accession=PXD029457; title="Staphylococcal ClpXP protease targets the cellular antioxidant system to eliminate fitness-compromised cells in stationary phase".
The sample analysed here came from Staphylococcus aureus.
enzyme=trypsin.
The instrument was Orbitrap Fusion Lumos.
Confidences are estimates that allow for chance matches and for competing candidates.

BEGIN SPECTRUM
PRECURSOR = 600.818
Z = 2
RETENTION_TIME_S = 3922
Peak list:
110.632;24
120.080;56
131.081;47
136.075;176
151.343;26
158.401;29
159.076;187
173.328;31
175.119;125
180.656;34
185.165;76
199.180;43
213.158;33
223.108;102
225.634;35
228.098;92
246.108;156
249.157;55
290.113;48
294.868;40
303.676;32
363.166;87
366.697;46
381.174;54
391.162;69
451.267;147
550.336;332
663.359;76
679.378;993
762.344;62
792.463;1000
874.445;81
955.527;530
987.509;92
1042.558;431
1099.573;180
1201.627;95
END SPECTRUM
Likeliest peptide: TGSYLEVYLR (99%)
Formula: C55H85N13O17; Theoretical neutral mass: 1199.6186 Da; Bonds covered: 8 of 9; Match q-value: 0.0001
Assignments: 131.081 is a2, 136.075 is Y immonium, 159.076 is b2, 175.119 is y1, 228.098 is b3-H2O, 246.108 is b3, 391.162 is b4-H2O, 451.267 is y3, 550.336 is y4, 679.378 is y5, 792.463 is y6, 955.527 is y7, 1042.558 is y8, 1099.573 is y9